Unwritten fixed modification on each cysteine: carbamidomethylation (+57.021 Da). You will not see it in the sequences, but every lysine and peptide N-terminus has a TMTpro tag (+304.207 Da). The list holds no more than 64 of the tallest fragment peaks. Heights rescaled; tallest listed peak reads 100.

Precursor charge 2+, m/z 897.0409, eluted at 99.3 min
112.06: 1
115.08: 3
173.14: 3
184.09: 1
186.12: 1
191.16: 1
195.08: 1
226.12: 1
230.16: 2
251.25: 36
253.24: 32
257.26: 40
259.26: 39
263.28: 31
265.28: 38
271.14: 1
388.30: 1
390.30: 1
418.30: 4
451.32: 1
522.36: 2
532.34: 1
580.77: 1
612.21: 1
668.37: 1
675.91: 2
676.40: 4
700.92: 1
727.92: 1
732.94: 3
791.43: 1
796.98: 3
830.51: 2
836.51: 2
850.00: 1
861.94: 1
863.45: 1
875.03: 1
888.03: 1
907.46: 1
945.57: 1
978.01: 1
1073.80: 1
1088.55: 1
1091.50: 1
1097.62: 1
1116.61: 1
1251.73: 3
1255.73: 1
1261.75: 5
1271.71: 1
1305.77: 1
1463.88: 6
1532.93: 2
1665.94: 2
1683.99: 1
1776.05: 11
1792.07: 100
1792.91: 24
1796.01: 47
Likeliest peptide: LNPQTVNSIAK (0.90)
PTMs: only the fixed ones
Formula: C67[13C]14H139N17[15N]4O23
Calculated mass: 1792.0704 Da
Error: -1.7 ppm
Matched intensity: 4%
Bond coverage: 5 of 10
Precursor neutral mass: 1792.067 Da
Order taken from the database: P3-V6, N7-I9
Peak labels:
1261.75 → y9
418.30 → b1
836.51 → y5
522.36 → y2
532.34 → b2
390.30 → a1
888.03 → precursor-H2O++
1271.71 → b9
451.32 → y1

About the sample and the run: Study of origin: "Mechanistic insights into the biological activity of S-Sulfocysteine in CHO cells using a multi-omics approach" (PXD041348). The biological source of the sample is Cricetulus griseus. Recorded for this sample: run type: fraction series; strain: CHO-K1 GS; material: cells; extract: tryptic peptides, high pH reversed-phase fraction; fraction: fraction 4. Peptides were generated by digestion with trypsin. Measured on timsTOF Pro.